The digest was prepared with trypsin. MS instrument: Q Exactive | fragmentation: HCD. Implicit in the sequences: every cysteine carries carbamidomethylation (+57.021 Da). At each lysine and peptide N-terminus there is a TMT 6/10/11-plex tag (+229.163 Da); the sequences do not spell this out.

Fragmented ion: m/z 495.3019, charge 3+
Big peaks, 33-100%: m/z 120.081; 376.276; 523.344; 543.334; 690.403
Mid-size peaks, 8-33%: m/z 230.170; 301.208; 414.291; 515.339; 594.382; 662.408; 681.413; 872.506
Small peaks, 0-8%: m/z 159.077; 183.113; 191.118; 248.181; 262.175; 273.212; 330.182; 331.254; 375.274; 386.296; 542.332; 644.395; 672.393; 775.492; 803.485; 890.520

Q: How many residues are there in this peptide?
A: 9 amino acid residues.

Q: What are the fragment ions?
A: 120.08: imm. F; 159.08: int(SA); 230.17: tag ion; 262.18: y2 2+; 273.21: a1; 301.21: b1; 376.28: y1; 386.30: a2; 414.29: b2; 515.34: a3; 523.34: y2; 543.33: b3; 594.38: y3; 662.41: a4; 672.39: b4-H2O; 681.41: y4; 690.40: b4; 775.49: a5; 803.49: b5; 872.51: b6-H2O; 890.52: b6

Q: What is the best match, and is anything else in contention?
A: AIEFLSAFK
Probability correct: 99%